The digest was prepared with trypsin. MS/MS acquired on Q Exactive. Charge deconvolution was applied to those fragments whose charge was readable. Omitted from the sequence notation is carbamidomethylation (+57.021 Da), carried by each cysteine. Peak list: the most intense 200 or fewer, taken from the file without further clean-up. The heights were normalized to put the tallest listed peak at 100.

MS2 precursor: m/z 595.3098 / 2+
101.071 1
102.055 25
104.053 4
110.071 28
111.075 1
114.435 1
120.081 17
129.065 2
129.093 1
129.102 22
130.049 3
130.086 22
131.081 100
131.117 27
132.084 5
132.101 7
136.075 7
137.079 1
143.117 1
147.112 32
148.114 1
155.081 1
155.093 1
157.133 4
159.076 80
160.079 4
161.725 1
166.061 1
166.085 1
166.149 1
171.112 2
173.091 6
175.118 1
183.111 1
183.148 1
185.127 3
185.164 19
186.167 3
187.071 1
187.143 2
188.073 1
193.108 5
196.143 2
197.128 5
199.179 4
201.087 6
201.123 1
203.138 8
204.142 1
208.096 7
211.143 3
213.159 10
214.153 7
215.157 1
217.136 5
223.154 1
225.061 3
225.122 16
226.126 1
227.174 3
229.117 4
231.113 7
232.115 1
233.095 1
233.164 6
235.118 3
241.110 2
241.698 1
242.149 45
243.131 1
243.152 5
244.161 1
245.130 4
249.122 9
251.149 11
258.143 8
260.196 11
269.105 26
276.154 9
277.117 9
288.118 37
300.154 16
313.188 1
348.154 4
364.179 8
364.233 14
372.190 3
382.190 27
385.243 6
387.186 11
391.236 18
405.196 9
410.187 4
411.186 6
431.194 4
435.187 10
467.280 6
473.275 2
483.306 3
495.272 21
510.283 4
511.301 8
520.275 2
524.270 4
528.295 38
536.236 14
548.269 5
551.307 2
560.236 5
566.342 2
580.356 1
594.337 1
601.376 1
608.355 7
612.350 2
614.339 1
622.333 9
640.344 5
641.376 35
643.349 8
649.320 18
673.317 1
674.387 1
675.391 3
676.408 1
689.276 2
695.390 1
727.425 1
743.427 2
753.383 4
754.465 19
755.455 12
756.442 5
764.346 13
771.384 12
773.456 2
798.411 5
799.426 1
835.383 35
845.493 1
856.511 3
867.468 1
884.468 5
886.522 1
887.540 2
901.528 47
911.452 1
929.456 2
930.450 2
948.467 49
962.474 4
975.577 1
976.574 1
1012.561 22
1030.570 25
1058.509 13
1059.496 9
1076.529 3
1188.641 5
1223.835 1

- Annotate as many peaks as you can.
  147.112 = y1; 276.154 = y2; 405.196 = y3; 536.236 = y4; 649.320 = y5; 764.346 = y6; 835.383 = y7; 948.467 = y8; 1076.529 = y9; 242.149 = b2; 129.102 = y1-18; 130.086 = y1-17; 258.143 = y2-18; 387.186 = y3-18; 930.450 = y8-18; 1058.509 = y9-18; 1059.496 = y9-17; 225.122 = b2-17; 524.270 = b5-17; 214.153 = a2; 300.154 = int(IAD); 313.188 = int(QIA); 431.194 = int(ADLM); 101.071 = imm. Q; 102.055 = imm. E; 104.053 = imm. M; 148.114 = y1 M+1; 215.157 = a2 M+1; 226.126 = b2-17 M+1; 243.152 = b2 M+1

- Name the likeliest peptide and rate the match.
  IQIADLMEEK (confident, 99%)

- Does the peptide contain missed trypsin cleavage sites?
  None present.

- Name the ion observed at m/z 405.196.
  The signal at m/z 405.196 is annotated y3: the last 3 residues (EEK), charge 1+.

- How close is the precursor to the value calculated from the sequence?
  Calculation gives m/z 595.3103, hence an error of -0.8 ppm.